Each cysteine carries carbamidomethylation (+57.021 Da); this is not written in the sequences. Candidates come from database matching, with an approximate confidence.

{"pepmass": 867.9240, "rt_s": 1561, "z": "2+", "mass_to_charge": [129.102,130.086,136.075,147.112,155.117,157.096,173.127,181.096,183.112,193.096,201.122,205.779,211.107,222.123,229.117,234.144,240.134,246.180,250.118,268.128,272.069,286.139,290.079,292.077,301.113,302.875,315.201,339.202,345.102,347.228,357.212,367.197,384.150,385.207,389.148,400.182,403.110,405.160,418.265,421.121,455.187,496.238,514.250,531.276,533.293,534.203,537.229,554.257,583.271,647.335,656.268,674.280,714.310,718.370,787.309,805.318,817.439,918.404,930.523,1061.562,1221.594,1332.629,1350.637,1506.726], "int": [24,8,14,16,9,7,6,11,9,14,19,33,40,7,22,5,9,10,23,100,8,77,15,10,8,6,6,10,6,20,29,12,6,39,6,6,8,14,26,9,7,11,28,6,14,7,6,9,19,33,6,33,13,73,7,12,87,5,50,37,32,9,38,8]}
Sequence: (ac)-VSGVECMIVANDATVK [probable, 85%]
Modified residues: acetylation on the N-terminus
Formula: C72H123N19O26S2
Precursor mass error: +0.4 ppm
Backbone bonds with an ion: 14 of 15
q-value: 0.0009
Organism: Mus musculus
Identified fragments:
147.11	y1
246.18	y2
347.23	y3
418.27	y4
533.29	y5
647.34	y6
718.37	y7
817.44	y8
930.52	y9
1061.56	y10
1221.59	y11
1350.64	y12
1506.73	y14
229.12	b2
286.14	b3
385.21	b4
514.25	b5
674.28	b6
805.32	b7
918.40	b8
129.10	y1-H2O
130.09	y1-NH3
1332.63	y12-H2O
211.11	b2-H2O
268.13	b3-H2O
367.20	b4-H2O
496.24	b5-H2O
656.27	b6-H2O
787.31	b7-H2O
201.12	a2
357.21	a4
157.10	internal-GV
272.07	internal-EC-H2O
290.08	internal-EC
292.08	internal-CM
301.11	internal-AND
389.15	internal-VEC
400.18	internal-VAND
403.11	internal-ECM-H2O
405.16	internal-CMI
421.12	internal-ECM
534.20	internal-ECMI

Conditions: The biological material was derived from Mus musculus. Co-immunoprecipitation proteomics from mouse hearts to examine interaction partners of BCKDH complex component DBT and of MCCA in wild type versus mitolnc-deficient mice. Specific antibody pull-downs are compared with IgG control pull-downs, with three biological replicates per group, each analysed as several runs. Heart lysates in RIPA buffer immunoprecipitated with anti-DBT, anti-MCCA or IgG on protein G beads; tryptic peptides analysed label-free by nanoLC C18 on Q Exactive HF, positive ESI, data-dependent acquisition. Sample conditions: genotype: wild type; treatment: anti-MCCA antibody pull-down. For digestion, trypsin was used. The data were collected using HCD fragmentation.